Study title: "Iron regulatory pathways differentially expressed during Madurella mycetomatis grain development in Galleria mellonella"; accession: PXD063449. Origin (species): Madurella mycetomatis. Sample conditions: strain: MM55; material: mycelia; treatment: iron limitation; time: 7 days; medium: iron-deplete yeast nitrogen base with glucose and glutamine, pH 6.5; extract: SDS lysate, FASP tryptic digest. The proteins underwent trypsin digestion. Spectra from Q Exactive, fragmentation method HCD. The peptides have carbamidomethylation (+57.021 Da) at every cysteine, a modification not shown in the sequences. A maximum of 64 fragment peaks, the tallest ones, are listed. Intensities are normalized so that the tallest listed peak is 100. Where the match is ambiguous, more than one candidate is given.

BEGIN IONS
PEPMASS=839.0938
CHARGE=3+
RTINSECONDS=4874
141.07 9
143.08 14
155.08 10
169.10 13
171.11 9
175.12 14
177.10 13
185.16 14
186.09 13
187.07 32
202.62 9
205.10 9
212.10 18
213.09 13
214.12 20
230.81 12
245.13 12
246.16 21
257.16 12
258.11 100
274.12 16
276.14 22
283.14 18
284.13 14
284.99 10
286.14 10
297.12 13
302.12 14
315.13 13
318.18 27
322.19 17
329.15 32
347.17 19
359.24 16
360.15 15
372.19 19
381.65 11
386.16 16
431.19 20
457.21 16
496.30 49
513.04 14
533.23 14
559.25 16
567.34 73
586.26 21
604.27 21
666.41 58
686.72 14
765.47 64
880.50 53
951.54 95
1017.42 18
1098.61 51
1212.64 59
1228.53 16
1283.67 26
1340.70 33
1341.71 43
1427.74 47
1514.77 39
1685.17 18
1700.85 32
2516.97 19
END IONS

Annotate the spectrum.
175.12 (y1), 246.16 (y2), 359.24 (y3), 496.30 (y4), 567.34 (y5), 666.41 (y6), 765.47 (y7), 880.50 (y8), 951.54 (y9), 1098.61 (y10), 1212.64 (y11), 1283.67 (y12), 1340.70 (y13), 1427.74 (y14), 1514.77 (y15), 187.07 (b2), 258.11 (b3), 329.15 (b4), 457.21 (b6), 604.27 (b7), 586.26 (b7-H2O), 143.08 (int(AA)), 171.11 (int(VA)), 177.10 (int(GF-CO)), 186.09 (int(AN)), 205.10 (int(GF)), 214.12 (int(AAA)), 276.14 (int(AGF)), 286.14 (int(ADV)), 318.18 (int(GFI)), 322.19 (int(AHL)), 347.17 (int(AAGF)), 1341.71 (y13 iso1)

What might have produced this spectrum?
ADAAAGFIVGGASSGANFADVVAHLAR
Est. probability: 99%

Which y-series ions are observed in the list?
y1, y2, y3, y4, y5, y6, y7, y8, y9, y10, y11, y12, y13, y14 and y15.

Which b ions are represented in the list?
b2, b3, b4, b6 and b7.

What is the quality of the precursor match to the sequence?
Compared with the calculated m/z (839.0945), the error amounts to -0.8 ppm.